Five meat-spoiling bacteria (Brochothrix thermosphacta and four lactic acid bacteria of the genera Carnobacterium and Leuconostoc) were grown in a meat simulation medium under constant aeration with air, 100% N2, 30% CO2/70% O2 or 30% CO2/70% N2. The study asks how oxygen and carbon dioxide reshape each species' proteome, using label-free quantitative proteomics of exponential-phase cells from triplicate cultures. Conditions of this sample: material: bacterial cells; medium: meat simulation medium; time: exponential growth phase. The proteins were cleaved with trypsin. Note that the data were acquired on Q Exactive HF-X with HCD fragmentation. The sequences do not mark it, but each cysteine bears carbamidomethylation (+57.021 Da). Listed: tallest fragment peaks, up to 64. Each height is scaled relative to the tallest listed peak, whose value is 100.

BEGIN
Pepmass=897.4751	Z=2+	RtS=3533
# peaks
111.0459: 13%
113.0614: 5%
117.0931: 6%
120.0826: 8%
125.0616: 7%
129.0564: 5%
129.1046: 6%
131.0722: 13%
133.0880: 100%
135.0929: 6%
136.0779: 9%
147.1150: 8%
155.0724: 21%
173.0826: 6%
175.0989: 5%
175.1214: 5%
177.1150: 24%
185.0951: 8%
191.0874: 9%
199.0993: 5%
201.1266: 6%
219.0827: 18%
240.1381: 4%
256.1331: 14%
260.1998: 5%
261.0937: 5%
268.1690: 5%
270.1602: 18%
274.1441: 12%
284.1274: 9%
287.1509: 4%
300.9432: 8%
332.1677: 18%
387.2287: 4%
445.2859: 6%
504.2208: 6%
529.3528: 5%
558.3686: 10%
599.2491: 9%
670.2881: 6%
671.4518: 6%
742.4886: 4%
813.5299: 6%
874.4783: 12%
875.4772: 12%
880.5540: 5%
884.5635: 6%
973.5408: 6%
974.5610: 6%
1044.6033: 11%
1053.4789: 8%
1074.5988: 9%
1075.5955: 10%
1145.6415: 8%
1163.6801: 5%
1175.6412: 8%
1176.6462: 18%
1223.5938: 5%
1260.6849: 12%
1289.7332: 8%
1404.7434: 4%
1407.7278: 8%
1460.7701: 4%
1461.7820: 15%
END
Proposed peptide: TTALM(ox)DTCAAAILNAIK (secure, 99%)
Modified residues: oxidation on M5; Chemical formula: C75H132N20O26S2; Mass error: +16.3 ppm; Intensity explained: 21%; Bond coverage: 13 of 16; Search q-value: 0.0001; Precursor neutral mass: 1792.936 Da
Fragment ions:
147.1150	y1
260.1998	y2
445.2859	y4
558.3686	y5
671.4518	y6
742.4886	y7
813.5299	y8
884.5635	y9
1044.6033	y10
1145.6415	y11
1260.6849	y12
1407.7278	y13
274.1441	b3
387.2287	b4
129.1046	y1-H2O
185.0951	b2-H2O
256.1331	b3-H2O
Likely also present: M(ox)ALGDLTTVTEDLQIR [z=2] - y1 175.1214, b2 219.0827, b3 332.1677, b5 504.2208, y4 529.3528, y7 874.4783, y8 973.5408, y9 1074.5988, y10 1175.6412, y13 1460.7701